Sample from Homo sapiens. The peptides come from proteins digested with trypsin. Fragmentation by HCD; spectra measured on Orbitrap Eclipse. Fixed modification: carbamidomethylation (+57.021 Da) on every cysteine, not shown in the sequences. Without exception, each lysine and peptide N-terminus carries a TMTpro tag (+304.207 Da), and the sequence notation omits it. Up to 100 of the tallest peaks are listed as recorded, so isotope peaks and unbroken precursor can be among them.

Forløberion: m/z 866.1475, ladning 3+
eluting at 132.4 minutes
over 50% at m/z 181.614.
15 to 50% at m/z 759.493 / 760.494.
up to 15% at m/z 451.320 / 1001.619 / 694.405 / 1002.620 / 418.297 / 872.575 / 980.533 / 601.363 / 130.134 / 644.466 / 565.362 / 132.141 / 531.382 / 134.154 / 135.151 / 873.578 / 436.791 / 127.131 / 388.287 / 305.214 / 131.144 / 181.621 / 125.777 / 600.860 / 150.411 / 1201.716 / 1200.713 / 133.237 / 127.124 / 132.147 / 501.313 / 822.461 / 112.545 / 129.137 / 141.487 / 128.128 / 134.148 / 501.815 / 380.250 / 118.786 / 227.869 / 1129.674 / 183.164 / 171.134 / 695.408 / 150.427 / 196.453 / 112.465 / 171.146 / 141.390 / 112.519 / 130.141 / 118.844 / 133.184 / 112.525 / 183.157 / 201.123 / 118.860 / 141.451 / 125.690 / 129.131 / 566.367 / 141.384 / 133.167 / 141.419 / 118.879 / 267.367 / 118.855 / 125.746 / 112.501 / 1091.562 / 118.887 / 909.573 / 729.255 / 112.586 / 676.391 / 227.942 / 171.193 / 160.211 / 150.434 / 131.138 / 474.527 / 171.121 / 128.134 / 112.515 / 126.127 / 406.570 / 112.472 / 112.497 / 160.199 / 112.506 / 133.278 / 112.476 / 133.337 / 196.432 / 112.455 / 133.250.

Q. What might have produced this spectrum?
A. ILLDLEQALSSEGTQENK (confidence 99%)

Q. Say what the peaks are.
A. 126.127 (tag reporter), 127.124 (tag reporter), 127.131 (tag reporter), 128.128 (tag reporter), 128.134 (tag reporter), 129.131 (tag reporter), 129.137 (tag reporter), 130.134 (tag reporter), 130.141 (tag reporter), 131.138 (tag reporter), 131.144 (tag reporter), 132.141 (tag reporter), 132.147 (tag reporter), 134.148 (tag reporter), 134.154 (tag reporter), 135.151 (tag reporter), 305.214 (tag ion), 418.297 (b1), 451.320 (y1), 531.382 (b2), 565.362 (y2), 566.367 (y2 iso1), 644.466 (b3), 676.391 (y3-H2O), 694.405 (y3), 695.408 (y3 iso1), 759.493 (b4), 760.494 (b4 iso1), 822.461 (y4), 872.575 (b5), 873.578 (b5 iso1), 980.533 (y6), 1001.619 (b6), 1002.620 (b6 iso1), 1091.562 (y7-H2O), 1129.674 (b7), 1200.713 (b8), 1201.716 (b8 iso1)

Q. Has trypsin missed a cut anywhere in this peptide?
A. None were missed.